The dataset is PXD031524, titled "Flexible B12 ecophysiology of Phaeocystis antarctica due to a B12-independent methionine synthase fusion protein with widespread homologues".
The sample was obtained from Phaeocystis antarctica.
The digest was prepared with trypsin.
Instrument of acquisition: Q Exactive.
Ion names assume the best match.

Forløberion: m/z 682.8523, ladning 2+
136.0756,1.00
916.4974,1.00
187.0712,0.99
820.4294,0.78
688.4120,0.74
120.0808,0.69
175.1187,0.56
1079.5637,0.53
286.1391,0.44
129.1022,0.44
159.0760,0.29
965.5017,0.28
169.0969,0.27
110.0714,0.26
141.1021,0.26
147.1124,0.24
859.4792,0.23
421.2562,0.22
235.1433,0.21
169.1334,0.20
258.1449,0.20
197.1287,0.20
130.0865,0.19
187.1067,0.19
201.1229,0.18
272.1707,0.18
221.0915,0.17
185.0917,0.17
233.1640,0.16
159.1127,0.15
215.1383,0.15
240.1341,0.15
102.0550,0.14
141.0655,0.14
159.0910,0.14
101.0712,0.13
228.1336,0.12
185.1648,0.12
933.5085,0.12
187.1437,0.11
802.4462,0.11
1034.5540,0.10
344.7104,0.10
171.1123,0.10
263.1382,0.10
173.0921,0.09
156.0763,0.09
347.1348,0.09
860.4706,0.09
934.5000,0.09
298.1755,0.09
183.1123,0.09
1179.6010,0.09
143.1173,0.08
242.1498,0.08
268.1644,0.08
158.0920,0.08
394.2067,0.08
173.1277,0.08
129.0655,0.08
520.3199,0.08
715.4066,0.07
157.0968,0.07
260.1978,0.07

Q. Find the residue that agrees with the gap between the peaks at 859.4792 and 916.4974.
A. They sit 57.0182 apart, and that matches glycine (G) (residue mass 57.0215).

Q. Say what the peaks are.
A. y1 +R 175.1187, y3 +FV 421.2562, y4 +V 520.3199, y6 +PA 688.4120, y6(2+) 344.7104, y8 +GN 859.4792, y9 +G 916.4974, y10 +Y 1079.5637, b2 +GE 187.0712, b3 +V 286.1391, y1-NH3 158.0920, a2 159.0760, a3 258.1449, internal PA-CO 141.1021, internal AV-CO 143.1173, internal PA 169.0969, internal AV 171.1123, internal YG 221.0915, internal VY-CO 235.1433, internal VY 263.1382, internal PAV 268.1644, immonium E 102.0550, immonium F 120.0808, immonium Y 136.0756

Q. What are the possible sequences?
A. GEVYGGNPAVFVR [0.99]

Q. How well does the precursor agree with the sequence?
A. Error in ppm: +1.2 (calculated m/z 682.8515).